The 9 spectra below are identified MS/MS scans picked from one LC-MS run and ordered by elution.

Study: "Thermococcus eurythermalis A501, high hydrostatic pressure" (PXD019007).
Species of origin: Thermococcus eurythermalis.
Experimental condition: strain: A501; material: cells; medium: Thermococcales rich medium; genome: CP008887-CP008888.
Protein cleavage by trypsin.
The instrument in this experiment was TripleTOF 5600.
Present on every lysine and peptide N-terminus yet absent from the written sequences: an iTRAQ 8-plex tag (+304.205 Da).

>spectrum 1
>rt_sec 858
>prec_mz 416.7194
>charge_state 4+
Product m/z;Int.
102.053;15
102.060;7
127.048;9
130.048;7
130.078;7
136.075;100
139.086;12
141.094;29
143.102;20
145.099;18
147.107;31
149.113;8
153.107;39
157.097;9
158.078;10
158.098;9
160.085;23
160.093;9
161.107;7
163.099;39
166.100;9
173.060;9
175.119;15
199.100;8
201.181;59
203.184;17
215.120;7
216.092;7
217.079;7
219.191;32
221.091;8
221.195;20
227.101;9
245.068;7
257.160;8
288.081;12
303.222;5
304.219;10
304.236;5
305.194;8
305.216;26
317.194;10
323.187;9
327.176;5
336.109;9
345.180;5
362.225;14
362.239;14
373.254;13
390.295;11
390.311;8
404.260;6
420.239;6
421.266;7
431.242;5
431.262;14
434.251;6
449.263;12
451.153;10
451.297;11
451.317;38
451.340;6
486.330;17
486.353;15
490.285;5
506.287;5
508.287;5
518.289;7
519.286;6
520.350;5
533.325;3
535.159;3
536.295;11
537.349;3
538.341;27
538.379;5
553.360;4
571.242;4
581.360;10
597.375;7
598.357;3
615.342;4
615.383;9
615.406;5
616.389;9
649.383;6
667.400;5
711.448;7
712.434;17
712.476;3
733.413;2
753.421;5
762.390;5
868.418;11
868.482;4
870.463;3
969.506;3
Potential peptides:
* LYGDDEESK: 99%
Precursor error: -4.6 ppm | Intensity explained: 19% | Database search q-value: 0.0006 | Protein match: Valine--tRNA ligase (valS, A0A097QVJ6)
Ion assignments: imm. Y at 136.075; a1 at 390.295; y1 at 451.317; y2 at 538.341; a2 at 553.360; b2 at 581.360; y3-H2O at 649.383; y3 at 667.400; b4 at 753.421; b5 at 868.418

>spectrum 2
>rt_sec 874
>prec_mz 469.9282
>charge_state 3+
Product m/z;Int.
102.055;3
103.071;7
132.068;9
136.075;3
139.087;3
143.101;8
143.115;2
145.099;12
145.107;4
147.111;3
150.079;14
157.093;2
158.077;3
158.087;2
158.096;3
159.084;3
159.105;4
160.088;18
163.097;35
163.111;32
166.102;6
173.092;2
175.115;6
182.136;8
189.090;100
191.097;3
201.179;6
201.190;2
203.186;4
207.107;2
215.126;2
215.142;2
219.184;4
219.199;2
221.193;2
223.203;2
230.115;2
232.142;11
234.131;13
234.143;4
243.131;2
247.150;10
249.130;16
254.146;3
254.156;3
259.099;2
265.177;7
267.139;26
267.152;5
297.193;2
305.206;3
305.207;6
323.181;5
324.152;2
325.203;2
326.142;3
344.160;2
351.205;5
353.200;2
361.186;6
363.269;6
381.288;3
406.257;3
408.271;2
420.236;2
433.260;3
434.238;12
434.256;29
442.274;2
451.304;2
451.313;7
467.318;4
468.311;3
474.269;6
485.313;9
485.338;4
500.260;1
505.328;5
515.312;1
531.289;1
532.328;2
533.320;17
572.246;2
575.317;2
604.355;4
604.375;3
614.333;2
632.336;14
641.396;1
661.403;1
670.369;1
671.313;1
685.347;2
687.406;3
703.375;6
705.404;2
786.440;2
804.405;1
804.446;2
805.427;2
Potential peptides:
* EVATAGTLEGR: 99%
Precursor error: -3.2 ppm | Intensity explained: 18% | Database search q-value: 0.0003 | Protein match: Translation initiation factor 2 subunit beta (eif2b, A0A097QT90)
Ion assignments: imm. E at 102.055; y2 at 232.142; y3-NH3 at 344.160; y3 at 361.186; a1 at 406.257; b1 at 434.256; y4 at 474.269; a2 at 505.328; b2-H2O at 515.312; b2 at 533.320; y5 at 575.317; b3 at 604.355; y6-H2O at 614.333; y6 at 632.336; b4-H2O at 687.406; y7 at 703.375; b4 at 705.404; y8 at 804.405

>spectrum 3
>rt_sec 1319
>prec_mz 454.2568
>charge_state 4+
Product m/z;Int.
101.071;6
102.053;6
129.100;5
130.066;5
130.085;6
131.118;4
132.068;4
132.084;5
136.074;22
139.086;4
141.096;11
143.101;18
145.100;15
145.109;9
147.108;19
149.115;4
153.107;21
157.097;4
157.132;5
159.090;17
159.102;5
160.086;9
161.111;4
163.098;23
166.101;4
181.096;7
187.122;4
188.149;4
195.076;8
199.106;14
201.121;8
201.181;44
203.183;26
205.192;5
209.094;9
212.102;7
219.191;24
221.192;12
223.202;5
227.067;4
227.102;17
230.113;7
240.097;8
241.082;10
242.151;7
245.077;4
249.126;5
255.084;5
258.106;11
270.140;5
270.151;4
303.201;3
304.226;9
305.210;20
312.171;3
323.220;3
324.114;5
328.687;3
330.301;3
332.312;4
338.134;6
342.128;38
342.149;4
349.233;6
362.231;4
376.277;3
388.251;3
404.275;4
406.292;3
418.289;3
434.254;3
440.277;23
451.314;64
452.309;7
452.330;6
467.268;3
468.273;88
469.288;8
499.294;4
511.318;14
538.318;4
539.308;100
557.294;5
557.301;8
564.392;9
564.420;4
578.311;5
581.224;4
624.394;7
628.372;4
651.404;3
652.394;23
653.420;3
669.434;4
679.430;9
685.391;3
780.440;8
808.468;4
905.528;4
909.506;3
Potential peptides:
* YAIQEPEDLK: 99%
Precursor error: -5.6 ppm | Intensity explained: 43% | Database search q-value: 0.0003 | Protein match: Uncharacterized protein (TEU_09230, A0A097QVJ4)
Ion assignments: imm. Q at 101.071; imm. E at 102.053; imm. Y at 136.074; whole tag at 305.210; internal-PED-H2O at 324.114; internal-PED at 342.128; a1 at 440.277; y1 at 451.314; b1 at 468.273; a2 at 511.318; b2 at 539.308; y2 at 564.392; a3 at 624.394; b3 at 652.394; y3 at 679.430; b4 at 780.440; y4 at 808.468; y5 at 905.528; b5 at 909.506

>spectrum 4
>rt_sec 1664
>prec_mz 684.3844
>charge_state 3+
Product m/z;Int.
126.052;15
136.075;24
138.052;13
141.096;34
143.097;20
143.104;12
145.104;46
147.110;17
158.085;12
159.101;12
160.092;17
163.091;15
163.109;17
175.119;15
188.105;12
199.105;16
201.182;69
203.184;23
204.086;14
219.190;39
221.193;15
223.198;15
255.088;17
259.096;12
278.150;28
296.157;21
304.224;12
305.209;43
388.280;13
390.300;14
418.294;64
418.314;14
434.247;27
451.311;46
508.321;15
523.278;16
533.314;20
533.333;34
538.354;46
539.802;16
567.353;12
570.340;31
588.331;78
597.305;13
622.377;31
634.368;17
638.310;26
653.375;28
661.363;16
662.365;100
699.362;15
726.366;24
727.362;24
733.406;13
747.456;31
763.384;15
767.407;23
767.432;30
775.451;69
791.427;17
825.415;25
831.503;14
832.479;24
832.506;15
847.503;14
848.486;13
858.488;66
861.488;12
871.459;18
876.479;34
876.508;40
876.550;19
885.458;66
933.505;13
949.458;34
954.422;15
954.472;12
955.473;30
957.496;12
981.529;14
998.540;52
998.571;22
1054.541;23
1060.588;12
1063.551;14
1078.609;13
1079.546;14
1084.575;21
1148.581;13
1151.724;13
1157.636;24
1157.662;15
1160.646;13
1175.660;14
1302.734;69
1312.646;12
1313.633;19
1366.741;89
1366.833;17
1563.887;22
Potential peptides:
* IDELTPPTINDSK: 99%
Precursor error: -4.6 ppm | Intensity explained: 30% | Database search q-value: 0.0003 | Protein match: Peptidase M20 (TEU_06855, A0A097QUD4)
Ion assignments: a1 at 390.300; b1 at 418.294; y1 at 451.311; b2 at 533.333; y2 at 538.354; y7²⁺ at 539.802; y8²⁺ at 588.331; a3 at 634.368; internal-PPTIND at 638.310; y3 at 653.375; b3 at 662.365; a4 at 747.456; y4 at 767.432; b4 at 775.451; b5-H2O at 858.488; b5 at 876.508; y7-H2O at 1060.588; y7 at 1078.609; y8-H2O at 1157.636; y8 at 1175.660

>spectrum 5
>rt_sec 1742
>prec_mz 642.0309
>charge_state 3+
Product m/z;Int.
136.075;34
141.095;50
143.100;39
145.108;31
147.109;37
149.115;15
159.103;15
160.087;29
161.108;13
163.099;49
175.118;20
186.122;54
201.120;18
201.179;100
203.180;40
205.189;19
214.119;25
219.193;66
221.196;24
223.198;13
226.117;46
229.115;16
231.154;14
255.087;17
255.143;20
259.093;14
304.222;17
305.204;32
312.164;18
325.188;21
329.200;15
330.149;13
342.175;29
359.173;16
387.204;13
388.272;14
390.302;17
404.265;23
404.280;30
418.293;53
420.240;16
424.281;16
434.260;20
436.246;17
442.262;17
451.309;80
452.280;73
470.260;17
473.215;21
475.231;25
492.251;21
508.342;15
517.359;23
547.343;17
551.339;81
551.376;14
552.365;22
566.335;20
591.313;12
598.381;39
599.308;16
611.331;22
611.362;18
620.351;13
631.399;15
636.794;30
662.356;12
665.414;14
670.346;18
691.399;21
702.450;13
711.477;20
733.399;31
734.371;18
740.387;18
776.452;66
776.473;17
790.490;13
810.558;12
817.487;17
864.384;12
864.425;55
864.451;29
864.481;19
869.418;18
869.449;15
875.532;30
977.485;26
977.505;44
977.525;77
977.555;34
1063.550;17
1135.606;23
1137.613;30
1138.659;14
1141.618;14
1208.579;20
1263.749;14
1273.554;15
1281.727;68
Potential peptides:
* VLNADVDEVVDK: 90%
Precursor error: -3.4 ppm | Intensity explained: 5% | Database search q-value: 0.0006 | Protein match: Flavodoxin (TEU_06320, A0A097QU15)
Ion assignments: b1 at 404.280; b2 at 517.359; y2 at 566.335; b3 at 631.399; y3 at 665.414; b4 at 702.450; b5 at 817.487

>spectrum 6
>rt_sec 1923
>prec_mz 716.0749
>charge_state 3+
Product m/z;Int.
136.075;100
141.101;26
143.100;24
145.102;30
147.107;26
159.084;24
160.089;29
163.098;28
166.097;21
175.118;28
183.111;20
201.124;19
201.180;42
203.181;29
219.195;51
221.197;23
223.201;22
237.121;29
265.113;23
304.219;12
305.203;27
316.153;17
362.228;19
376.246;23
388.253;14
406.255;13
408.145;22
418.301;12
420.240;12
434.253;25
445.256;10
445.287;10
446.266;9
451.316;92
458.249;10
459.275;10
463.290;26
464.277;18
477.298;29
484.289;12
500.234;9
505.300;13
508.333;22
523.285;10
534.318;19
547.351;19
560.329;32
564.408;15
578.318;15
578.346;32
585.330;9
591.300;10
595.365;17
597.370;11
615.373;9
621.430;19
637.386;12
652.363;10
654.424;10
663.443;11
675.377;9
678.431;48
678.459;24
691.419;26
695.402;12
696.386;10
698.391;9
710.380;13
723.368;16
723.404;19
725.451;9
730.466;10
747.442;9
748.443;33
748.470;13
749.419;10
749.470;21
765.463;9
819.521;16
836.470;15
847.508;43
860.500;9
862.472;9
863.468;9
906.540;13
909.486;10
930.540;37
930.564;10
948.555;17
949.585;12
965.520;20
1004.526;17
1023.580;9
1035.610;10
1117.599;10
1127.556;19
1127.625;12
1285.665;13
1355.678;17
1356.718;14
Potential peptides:
* TATLGVTYEDIGGLK: 99%
Precursor error: -5.3 ppm | Intensity explained: 30% | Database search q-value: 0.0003 | Protein match: ATPase AAA (TEU_11275, A0A097QWM7)
Ion assignments: imm. Y at 136.075; b1 at 406.255; y6-NH3²⁺ at 445.256; y1 at 451.316; b2-H2O at 459.275; b2 at 477.298; b3-H2O at 560.329; y2 at 564.408; b3 at 578.346; y3 at 621.430; y4 at 678.431; b4 at 691.419; b5 at 748.443; a6 at 819.521; b6 at 847.508; y14-NH3²⁺ at 862.472; y6 at 906.540; b7-H2O at 930.564; b7 at 948.555; y7 at 1035.610; b10 at 1355.678

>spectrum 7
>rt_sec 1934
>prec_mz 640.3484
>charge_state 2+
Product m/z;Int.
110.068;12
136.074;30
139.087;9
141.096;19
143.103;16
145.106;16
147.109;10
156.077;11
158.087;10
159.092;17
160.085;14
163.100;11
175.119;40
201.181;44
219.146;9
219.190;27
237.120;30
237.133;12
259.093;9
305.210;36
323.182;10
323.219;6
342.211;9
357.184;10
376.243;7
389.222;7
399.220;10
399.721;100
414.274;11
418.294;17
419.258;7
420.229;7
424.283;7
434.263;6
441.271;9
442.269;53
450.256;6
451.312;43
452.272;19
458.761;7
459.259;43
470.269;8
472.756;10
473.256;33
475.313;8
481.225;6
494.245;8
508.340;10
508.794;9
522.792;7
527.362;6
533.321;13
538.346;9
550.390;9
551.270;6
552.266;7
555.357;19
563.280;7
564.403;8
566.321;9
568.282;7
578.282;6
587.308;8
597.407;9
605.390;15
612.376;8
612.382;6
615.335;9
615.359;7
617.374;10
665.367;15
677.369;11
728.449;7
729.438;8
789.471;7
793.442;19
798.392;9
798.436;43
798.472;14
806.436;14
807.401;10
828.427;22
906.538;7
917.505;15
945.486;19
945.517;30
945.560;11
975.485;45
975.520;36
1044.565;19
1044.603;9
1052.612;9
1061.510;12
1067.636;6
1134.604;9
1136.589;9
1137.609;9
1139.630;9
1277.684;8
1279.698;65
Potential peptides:
* FYLYVDR: 90%
Precursor error: -7.2 ppm | Intensity explained: 14% | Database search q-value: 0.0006 | Protein match: DUF2118 domain-containing protein (TEU_02630, A0A097QS65)
Ion assignments: imm. Y at 136.074; y1 at 175.119; y3 at 389.222; a1 at 424.283; b1 at 452.272; b2 at 615.335; y5 at 665.367; y6 at 828.427; precursor at 1279.698

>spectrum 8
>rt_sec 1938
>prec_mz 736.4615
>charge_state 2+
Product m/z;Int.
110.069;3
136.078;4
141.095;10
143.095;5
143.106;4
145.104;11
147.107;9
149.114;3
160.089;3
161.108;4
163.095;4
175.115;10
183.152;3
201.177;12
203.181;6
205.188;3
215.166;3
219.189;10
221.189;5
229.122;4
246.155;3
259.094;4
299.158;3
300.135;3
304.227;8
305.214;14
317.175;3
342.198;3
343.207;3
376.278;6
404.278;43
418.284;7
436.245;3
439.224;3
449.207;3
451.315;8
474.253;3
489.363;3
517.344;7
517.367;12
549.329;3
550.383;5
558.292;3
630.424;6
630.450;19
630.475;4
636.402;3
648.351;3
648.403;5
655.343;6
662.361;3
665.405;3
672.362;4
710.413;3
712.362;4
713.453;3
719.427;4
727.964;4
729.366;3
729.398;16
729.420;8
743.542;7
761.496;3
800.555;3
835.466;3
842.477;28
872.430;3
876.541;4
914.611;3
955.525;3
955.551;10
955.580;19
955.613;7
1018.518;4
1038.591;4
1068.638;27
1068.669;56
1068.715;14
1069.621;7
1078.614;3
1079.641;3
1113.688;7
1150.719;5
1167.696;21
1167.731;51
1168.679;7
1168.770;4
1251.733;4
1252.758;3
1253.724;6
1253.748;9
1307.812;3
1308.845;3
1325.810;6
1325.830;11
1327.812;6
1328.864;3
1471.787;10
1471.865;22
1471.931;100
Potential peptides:
* VLLLGNQAIAR: 99%
Precursor error: -7.1 ppm | Intensity explained: 37% | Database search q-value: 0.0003 | Protein match: Indolepyruvate oxidoreductase subunit IorA (TEU_00505, A0A097QR43)
Ion assignments: y2 at 246.155; whole tag at 305.214; b1 at 404.278; a2 at 489.363; b2 at 517.367; b3 at 630.450; y6-NH3 at 655.343; y7-NH3 at 712.362; precursor-NH3²⁺ at 727.964; y7 at 729.398; b4 at 743.542; b5 at 800.555; y8 at 842.477; b6 at 914.611; y9 at 955.580; y10 at 1068.638; b8 at 1113.688; precursor at 1471.931

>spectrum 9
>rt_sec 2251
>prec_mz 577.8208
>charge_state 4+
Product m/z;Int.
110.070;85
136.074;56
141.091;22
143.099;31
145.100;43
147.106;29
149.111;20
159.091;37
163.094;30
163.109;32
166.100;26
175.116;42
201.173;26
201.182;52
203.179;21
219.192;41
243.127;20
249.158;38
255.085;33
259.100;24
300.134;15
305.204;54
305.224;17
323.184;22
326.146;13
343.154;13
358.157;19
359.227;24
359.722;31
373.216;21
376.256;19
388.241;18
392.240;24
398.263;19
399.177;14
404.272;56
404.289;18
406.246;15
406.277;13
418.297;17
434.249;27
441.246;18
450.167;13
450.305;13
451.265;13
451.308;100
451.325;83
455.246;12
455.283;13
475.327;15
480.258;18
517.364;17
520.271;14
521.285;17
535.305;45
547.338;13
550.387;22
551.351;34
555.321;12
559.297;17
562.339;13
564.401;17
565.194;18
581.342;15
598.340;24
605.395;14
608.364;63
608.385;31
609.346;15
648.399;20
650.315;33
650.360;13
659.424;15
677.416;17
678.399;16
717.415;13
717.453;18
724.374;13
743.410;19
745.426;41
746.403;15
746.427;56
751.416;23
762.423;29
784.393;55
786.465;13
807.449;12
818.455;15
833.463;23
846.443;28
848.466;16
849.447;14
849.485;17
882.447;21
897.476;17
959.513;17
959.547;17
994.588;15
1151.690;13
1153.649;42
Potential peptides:
* SEEPVLLVIEDDDVK: 90%
Precursor error: -5.6 ppm | Intensity explained: 10% | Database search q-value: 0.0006 | Protein match: Aldehyde:ferredoxin oxidoreductase (TEU_10675, A0A097QWD5)
Ion assignments: b1 at 392.240; y1 at 451.325; b2 at 521.285; y2 at 550.387; y3-NH3 at 648.399; y4-H2O at 762.423; a5 at 818.455; b5 at 846.443; b6 at 959.547